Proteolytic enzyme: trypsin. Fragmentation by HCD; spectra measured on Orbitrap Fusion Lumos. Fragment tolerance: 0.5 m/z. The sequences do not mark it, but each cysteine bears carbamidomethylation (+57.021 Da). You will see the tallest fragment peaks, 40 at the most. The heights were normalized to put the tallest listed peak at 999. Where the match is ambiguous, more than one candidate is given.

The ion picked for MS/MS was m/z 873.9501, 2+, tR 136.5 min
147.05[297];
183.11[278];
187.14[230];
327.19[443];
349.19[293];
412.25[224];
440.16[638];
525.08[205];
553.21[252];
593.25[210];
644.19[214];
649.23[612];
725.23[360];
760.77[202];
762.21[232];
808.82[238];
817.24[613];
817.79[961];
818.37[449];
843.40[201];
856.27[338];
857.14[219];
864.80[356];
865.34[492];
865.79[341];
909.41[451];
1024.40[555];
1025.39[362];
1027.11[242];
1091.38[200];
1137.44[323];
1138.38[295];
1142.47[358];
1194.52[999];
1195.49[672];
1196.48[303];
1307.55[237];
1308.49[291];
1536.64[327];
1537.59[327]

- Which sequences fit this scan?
  IPDNLGLDFISGGVSDK [0.99]

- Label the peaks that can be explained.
  y1 147.05 | y3 349.19 | y7 649.23 | y8 762.21 | y9 909.41 | y10 1024.40 | y11 1137.44 | y12 1194.52 | y13 1307.55 | y15 1536.64 | y16^2+ 817.79 | b4 440.16 | b5 553.21 | b6-NH3 593.25 | a2 183.11 | a4 412.25 | y16-H2O^2+ or y16-NH3^2+ 808.82 | parent-H2O^2+ 865.34 | y10 isotope 1025.39 | y12 isotope 1195.49 | y15 isotope 1537.59